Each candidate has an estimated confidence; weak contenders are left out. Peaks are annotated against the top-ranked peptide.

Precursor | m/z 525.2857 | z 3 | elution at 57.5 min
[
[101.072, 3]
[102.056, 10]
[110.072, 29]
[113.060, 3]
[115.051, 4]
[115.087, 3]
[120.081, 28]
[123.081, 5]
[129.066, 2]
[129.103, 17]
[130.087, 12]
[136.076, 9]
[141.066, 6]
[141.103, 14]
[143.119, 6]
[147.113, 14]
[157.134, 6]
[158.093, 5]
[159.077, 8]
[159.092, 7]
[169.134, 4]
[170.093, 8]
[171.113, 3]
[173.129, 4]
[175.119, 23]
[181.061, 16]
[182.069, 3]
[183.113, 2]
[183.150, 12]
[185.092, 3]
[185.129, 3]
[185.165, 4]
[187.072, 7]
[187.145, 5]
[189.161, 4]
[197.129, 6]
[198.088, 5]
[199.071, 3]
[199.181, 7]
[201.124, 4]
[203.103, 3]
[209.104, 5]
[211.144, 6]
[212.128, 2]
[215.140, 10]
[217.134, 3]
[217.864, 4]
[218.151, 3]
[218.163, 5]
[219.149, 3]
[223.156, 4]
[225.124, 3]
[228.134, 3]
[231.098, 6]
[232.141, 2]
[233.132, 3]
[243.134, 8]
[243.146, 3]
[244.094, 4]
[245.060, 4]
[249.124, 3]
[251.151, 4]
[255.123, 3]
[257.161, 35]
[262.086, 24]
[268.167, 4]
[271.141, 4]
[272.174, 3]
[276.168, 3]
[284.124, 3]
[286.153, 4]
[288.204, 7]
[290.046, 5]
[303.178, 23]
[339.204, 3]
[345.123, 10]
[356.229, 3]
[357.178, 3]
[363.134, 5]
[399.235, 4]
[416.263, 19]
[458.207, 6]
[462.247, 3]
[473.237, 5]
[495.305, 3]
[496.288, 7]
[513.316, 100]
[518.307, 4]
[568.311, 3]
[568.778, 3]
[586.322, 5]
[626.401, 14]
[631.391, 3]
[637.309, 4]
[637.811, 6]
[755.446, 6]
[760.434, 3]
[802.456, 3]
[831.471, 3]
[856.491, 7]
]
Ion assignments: immonium E (102.06); y1-NH3 (158.09); y1 (175.12); b2-CH4SO (198.09); b2-NH3 (245.06); y5^2 (257.16); b2 (262.09); int(PLG) (268.17); y3-NH3 (286.15); y3 (303.18); int(PLGA) (339.20); b3-H2O (345.12); b3 (363.13); y4-NH3 (399.24); y4 (416.26); b4-H2O (458.21); int(K(gg)TE) (473.24); y5-NH3 (496.29); y5 (513.32); int(IK(gg)TE) (586.32); y6 (626.40); y7 (755.45); y8 (856.49)
Plausible peptides:
1. NM(ox)TIK(gg)TELPLGAR (confidence 99%)
Modifications: oxidation on M2 and a diglycine remnant of ubiquitin on K5
Monoisotopic mass: 1572.8294 Da
Precursor mass error: +3.7 ppm
Intensity explained: 43%
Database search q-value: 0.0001
Source protein: Forkhead box protein M1 (FOXM1, Q08050)
Position in protein: 352-364
Protein's organism: Homo sapiens
Observed mass: 1572.835 Da

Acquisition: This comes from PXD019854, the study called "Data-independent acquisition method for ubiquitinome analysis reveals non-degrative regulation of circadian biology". Material from Homo sapiens was analysed. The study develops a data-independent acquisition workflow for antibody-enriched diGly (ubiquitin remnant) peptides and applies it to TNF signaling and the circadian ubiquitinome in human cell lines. Lysis in SDC buffer, reduction/alkylation, trypsin/LysC digestion; basic reversed-phase fractionation into 96 fractions concatenated into pools; K-ε-GG antibody diGly enrichment; nanoLC (50 cm C18) on Q Exactive HF-X, DDA Top12 HCD for library. Sample details: strain: U2OS; material: cells; treatment: MG132 (proteasome inhibitor); dose: 10 µM; time: 4 h; medium: DMEM with 10% fetal bovine serum; extract: diGly (K-ε-GG) antibody enrichment; fraction: pool P1. Proteins were digested with trypsin. Precursors were fragmented using HCD.